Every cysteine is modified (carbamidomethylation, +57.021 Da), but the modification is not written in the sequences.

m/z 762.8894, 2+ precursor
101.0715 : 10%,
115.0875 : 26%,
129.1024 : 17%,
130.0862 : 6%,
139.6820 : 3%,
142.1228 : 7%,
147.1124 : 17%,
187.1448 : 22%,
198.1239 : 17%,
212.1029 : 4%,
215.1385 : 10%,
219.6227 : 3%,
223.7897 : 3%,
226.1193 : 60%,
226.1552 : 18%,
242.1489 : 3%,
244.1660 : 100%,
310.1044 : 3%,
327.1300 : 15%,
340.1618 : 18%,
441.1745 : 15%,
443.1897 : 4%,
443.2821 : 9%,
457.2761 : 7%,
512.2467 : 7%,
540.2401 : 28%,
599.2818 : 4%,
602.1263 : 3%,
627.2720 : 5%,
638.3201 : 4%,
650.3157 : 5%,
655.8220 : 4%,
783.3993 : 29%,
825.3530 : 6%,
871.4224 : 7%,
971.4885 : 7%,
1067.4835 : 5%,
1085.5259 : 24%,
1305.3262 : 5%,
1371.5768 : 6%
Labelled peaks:
y1 +K	147.1124
y2 +P	244.1660
y4 +NV	457.2761
y7 +PND	783.3993
y9 +TS	971.4885
y10 +N	1085.5259
y12++ +PQ	655.8220
b2 +IT	215.1385
y1-H2O	129.1024
y1-NH3	130.0862
y2-H2O	226.1552
b6-NH3	638.3201
a2	187.1448
internal PQ-CO	198.1239
internal PN	212.1029
internal PQ	226.1193
internal PND	327.1300
internal PQN	340.1618
internal PNDN	441.1745
internal NDNV	443.1897
internal PNDNV	540.2401
imm(Q)	101.0715
Match: ITPQNTSPNDNVPK
How sure: 99%
Modified residues: none | Bonds covered: 7 of 13 | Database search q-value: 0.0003 | Precursor neutral mass: 1523.764 Da | Order not fixed by the main ion series: I1-T2, P3-Q4, T6-S7, P8-D10, N11-V12

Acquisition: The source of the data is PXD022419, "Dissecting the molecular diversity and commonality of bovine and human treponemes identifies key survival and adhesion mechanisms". Recorded for this sample: material: cell pellet. Protein cleavage by trypsin. Instrument | Q Exactive.